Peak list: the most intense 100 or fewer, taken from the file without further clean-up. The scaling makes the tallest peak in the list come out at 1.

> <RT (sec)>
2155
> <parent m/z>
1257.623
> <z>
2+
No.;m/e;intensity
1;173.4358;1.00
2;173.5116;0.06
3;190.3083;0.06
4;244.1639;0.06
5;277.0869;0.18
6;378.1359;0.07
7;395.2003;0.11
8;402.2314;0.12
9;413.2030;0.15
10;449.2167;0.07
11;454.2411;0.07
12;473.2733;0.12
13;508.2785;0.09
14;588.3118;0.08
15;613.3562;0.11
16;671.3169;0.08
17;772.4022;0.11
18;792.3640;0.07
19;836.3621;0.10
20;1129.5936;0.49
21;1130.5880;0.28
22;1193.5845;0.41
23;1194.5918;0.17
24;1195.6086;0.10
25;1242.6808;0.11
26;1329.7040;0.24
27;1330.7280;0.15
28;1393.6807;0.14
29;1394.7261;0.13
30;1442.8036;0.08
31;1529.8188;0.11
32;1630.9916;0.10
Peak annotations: 244.1639 [y2], 402.2314 [y4], 473.2733 [y5], 836.3621 [y8], 1193.5845 [y11], 1393.6807 [y13], 1329.7040 [y13-CH4SO], 1529.8188 [y15-CH4SO], 413.2030 [b4-H2O], 1194.5918 [y11 13C]
Leading candidate: ELSTLM[Oxidation]ETSISLPFITM[Oxidation]DATGPK - 60%
Precursor neutral mass: 2513.231 Da

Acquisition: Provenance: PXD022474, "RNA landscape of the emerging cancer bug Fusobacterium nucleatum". The sample was obtained from Fusobacterium nucleatum subsp. nucleatum ATCC 23726. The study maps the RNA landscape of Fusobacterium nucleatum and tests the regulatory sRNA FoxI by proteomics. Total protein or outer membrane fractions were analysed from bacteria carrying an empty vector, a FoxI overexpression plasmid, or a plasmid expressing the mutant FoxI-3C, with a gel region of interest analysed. Sample conditions: strain: ATCC 23726. Proteolysis was carried out with trypsin. Fragment spectra were generated by HCD and measured on Orbitrap Fusion.